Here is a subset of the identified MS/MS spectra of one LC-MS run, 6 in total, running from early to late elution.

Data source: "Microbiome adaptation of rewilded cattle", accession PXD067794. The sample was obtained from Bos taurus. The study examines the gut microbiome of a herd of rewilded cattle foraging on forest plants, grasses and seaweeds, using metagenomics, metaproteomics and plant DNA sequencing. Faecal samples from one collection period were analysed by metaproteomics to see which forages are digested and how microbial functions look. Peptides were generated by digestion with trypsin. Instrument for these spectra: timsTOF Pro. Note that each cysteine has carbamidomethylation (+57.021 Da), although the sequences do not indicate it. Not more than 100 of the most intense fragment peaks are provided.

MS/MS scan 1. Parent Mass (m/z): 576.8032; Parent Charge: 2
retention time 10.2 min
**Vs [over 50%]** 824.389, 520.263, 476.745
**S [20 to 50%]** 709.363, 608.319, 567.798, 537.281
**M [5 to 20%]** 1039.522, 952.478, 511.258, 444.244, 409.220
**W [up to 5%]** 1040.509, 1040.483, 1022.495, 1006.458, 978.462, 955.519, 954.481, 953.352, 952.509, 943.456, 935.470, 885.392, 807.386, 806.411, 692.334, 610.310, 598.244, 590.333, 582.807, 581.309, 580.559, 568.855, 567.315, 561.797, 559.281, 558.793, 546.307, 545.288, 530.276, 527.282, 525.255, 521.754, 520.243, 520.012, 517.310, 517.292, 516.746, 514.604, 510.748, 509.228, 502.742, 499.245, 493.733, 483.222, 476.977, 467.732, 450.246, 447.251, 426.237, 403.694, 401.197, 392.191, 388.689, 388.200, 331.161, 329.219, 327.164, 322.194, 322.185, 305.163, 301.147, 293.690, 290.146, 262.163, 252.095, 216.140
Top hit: ISKDTAQSFR
Conf.: 0.99
Theoretical neutral mass: 1151.5935 Da
Cleavages seen: 8 of 9
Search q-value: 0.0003
Annotated peaks: y2-NH3 305.163, y2 322.185, b3 329.219, internal SKD 331.161, y3-NH3 392.191, y7-H2O²⁺ 403.694, y3 409.220, b4-H2O 426.237, b4 444.244, y8-H2O²⁺ 467.732, y8²⁺ 476.745, y9-H2O²⁺ 511.258, y4-NH3 520.243, y9²⁺ 520.263, b5-H2O 527.282, y4 537.281, b5 545.288, prec-H2O²⁺ 567.798, y5 608.319, y6-NH3 692.334, y6 709.363, y7 824.389, y8-NH3 935.470, y8 952.478, y9-NH3 1022.495, y9 1039.522

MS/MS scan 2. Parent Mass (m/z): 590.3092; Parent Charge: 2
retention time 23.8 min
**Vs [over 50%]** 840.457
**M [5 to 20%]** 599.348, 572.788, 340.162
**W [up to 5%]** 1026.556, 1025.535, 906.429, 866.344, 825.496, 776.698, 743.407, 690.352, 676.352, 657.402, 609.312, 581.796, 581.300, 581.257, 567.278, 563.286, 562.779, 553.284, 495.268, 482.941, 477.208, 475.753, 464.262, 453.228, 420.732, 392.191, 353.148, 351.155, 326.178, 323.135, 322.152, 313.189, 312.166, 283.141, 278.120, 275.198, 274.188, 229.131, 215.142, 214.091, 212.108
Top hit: GPGQPGSPIDVR
Conf.: 0.90
Theoretical neutral mass: 1178.6044 Da
Cleavages seen: 5 of 11
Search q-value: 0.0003
Species: Bos taurus
Annotated peaks: y2 274.188, internal PGQ 283.141, a4 312.166, b4-H2O 322.152, b4-NH3 323.135, b4 340.162, y8²⁺ 420.732, y9-H2O²⁺ 475.753, b6-NH3 477.208, y11-NH3²⁺ 553.284, internal PGSPID 567.278, b7 581.257, prec-H2O²⁺ 581.300, prec-NH3²⁺ 581.796, y5 599.348, y7 743.407, y8 840.457, b10 906.429, y10 1025.535

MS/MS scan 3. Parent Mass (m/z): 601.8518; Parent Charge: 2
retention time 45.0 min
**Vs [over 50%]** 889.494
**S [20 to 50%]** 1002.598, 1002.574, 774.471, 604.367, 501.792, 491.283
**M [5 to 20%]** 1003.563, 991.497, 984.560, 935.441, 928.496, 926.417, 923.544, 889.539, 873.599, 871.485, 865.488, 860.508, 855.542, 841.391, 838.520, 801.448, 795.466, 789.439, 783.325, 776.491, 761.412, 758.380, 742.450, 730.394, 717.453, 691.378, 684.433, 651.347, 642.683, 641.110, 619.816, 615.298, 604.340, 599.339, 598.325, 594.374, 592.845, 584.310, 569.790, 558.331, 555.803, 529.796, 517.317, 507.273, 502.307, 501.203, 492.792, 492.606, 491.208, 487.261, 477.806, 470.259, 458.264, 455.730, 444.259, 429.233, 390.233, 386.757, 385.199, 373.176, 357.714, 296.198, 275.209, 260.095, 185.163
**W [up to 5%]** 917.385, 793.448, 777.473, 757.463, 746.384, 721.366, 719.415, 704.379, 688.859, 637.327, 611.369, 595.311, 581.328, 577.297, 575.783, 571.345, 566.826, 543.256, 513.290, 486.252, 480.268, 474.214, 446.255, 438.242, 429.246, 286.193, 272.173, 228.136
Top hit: SLIDGILTDKK
Conf.: 0.99
Theoretical neutral mass: 1201.6918 Da
Cleavages seen: 9 of 10
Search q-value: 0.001
Species: Bos taurus
Annotated peaks: y2 275.209, b3-H2O 296.198, y3 390.233, b4 429.233, b5 486.252, y4 491.283, y9-H2O²⁺ 492.792, y9²⁺ 501.792, y10²⁺ 558.331, a6 571.345, b6-H2O 581.328, prec-H2O²⁺ 592.845, b6 599.339, y5 604.367, y6 717.453, y7 774.471, b8-H2O 795.466, y8-H2O 871.485, y8 889.494, b9 928.496, y9-H2O 984.560, y9 1002.574

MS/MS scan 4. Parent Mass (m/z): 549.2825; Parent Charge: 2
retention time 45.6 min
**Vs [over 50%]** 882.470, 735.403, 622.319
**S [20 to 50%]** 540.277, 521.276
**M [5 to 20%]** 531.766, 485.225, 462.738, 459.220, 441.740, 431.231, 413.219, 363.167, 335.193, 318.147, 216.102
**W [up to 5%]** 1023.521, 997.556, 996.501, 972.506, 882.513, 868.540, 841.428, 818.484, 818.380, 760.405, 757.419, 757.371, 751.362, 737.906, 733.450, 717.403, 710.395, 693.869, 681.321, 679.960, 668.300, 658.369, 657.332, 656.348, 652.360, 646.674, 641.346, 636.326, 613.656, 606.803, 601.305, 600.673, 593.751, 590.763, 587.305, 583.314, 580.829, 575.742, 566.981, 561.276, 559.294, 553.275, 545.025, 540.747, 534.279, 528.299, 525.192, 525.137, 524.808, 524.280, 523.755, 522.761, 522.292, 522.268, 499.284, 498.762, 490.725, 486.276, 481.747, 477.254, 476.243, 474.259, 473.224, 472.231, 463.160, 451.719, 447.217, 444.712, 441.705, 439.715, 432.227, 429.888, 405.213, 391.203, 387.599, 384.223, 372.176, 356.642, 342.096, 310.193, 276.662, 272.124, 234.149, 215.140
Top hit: TNFLTWTSK
Conf.: 0.99
Theoretical neutral mass: 1096.5553 Da
Cleavages seen: 7 of 8
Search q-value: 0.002
Species: Bos taurus
Annotated peaks: internal LT 215.140, b2 216.102, y2 234.149, y3 335.193, b3 363.167, y7²⁺ 441.740, b4-NH3 459.220, b4 476.243, y8²⁺ 498.762, y4 521.276, prec-H2O²⁺ 540.277, b5-H2O 559.294, y5 622.319, y6-H2O 717.403, y6 735.403, y7 882.470, y8 996.501

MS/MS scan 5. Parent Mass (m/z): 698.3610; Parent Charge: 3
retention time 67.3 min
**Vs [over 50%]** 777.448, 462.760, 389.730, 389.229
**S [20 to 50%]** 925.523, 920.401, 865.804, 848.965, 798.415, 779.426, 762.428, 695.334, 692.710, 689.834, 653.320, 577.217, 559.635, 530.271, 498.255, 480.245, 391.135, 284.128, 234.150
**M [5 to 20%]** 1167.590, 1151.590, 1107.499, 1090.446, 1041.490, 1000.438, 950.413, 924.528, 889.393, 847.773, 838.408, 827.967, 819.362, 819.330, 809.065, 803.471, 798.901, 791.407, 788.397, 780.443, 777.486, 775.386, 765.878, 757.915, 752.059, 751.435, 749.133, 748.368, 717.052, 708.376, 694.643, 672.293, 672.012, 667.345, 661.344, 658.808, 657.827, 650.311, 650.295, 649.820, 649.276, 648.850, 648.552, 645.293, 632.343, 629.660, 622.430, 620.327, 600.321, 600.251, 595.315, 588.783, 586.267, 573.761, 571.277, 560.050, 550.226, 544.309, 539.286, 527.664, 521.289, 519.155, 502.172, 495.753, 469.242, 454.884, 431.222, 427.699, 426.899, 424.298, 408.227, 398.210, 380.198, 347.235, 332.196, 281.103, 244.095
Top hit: LGPETPLAM[Oxidation]DQFPYVALSK
Conf.: 0.90
Theoretical neutral mass: 2092.0551 Da
Cleavages seen: 8 of 18
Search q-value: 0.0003
Annotated peaks: y6-NH3²⁺ 332.196, y3 347.235, y7²⁺ 389.229, y8²⁺ 462.760, b5-H2O 480.245, b5 498.255, internal PYVAL 544.309, b6 595.315, y11²⁺ 657.827, a8 751.435, y7 777.448, b8 779.426, y14²⁺ 798.415, y8 924.528, b10 1041.490, y10 1167.590

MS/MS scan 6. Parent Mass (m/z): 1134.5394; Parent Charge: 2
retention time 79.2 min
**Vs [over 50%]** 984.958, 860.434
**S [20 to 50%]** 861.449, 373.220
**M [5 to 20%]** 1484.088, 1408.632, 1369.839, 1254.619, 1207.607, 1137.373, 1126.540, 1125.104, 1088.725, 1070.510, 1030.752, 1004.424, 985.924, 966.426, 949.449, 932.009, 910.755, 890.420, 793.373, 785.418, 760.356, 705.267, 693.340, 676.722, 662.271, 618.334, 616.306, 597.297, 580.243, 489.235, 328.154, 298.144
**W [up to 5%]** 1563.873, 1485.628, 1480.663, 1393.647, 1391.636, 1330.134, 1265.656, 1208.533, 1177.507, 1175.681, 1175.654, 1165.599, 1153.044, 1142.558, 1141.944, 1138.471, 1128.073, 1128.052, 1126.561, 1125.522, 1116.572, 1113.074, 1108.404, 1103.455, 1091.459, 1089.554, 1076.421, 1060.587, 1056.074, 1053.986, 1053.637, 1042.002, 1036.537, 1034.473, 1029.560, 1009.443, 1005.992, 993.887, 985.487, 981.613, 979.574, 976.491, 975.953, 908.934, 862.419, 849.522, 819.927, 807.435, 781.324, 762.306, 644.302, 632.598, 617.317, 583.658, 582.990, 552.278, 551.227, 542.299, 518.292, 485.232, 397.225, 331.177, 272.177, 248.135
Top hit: WLPAEYEDGFSLPFGWTPR
Conf.: 0.99
Theoretical neutral mass: 2267.0688 Da
Cleavages seen: 11 of 18
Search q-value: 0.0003
Species: Bos taurus
Annotated peaks: y2 272.177, y3 373.220, b3 397.225, b5 597.297, y5 616.306, internal PAEYED 705.267, b6 760.356, y7 860.434, y17-H2O²⁺ 975.953, y17²⁺ 984.958, b8 1004.424, prec-H2O²⁺ 1125.522, y10 1207.607, b10 1208.533, b12 1408.632